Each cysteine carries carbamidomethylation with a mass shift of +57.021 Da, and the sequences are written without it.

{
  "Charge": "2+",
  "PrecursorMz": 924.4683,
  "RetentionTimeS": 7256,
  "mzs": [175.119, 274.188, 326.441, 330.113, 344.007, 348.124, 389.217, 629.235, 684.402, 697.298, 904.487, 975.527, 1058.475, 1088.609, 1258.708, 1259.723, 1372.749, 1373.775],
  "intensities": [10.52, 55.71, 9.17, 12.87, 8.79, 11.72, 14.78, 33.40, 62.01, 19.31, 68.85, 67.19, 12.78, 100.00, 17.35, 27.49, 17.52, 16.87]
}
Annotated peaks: 175.119 y(1)+, 274.188 y(2)+, 389.217 y(3)+, 684.402 y(6)+, 904.487 y(8)+, 975.527 y(9)+, 1088.609 y(10)+, 1258.708 y(12)+, 1372.749 y(13)+, 348.124 b(3)+, 330.113 b(3)-H2O+, 629.235 b(6)-H2O+
Rank 1: EAM[Oxidation]QNGILAGYPVVDVR (99%)
PTMs: oxidation on M3; Molecular formula: C80H130N22O26S; Calculated monoisotopic mass: 1846.9247 Da; Precursor error: -1.5 ppm; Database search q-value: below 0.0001; Taxon: Aquifex aeolicus

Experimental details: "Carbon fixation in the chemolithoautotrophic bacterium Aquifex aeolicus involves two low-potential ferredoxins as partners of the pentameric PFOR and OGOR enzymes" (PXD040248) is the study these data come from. Sample: Aquifex aeolicus. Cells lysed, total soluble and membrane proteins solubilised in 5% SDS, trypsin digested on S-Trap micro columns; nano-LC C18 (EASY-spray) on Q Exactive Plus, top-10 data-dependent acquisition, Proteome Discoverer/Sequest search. Recorded for this sample: strain: VF5; material: cells; medium: SME mineral medium with H2/CO2 and thiosulfate; time: late exponential phase; extract: soluble fraction. The protease used was trypsin. The data were collected using HCD fragmentation.